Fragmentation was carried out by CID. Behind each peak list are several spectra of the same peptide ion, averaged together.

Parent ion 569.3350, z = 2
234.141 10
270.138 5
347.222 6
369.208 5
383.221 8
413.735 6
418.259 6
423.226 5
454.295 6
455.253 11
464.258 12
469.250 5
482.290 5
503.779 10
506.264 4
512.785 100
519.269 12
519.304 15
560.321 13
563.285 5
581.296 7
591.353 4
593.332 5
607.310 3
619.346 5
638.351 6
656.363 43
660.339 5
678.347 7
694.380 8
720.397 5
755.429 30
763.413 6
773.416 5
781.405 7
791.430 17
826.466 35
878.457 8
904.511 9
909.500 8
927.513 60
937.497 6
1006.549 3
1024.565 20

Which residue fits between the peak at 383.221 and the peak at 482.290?
They sit 99.069 apart, and that matches valine (V) (residue mass 99.068).

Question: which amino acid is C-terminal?
Lysine [K].

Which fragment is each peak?
234.141 (y2), 270.138 (internal PTA), 347.222 (y3), 369.208 (internal PTAV), 383.221 (b4), 413.735 (y8²⁺), 418.259 (y4), 423.226 (internal HTAL), 454.295 (a5), 455.253 (y9-H2O²⁺), 464.258 (y9²⁺), 482.290 (b5), 503.779 (y10-H2O²⁺), 506.264 (internal PTAVH), 512.785 (y10²⁺), 519.304 (y5), 560.321 (p-H2O²⁺), 591.353 (a6), 607.310 (internal PTAVHT), 619.346 (b6), 638.351 (y6-H2O), 656.363 (y6), 720.397 (b7), 755.429 (y7), 773.416 (b8-H2O), 791.430 (b8), 826.466 (y8), 904.511 (b9), 909.500 (y9-H2O), 927.513 (y9), 1006.549 (y10-H2O), 1024.565 (y10)

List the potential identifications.
1) LPTAVHTALSK (confidence 99%)

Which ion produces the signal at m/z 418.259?
The ion y4 gives the peak at m/z 418.259; it corresponds to the last 4 residues (ALSK), charge 1+.

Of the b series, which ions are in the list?
b4, b5, b6, b7, b8 and b9.

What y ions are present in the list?
y2, y3, y4, y5, y6, y7, y8, y9 and y10.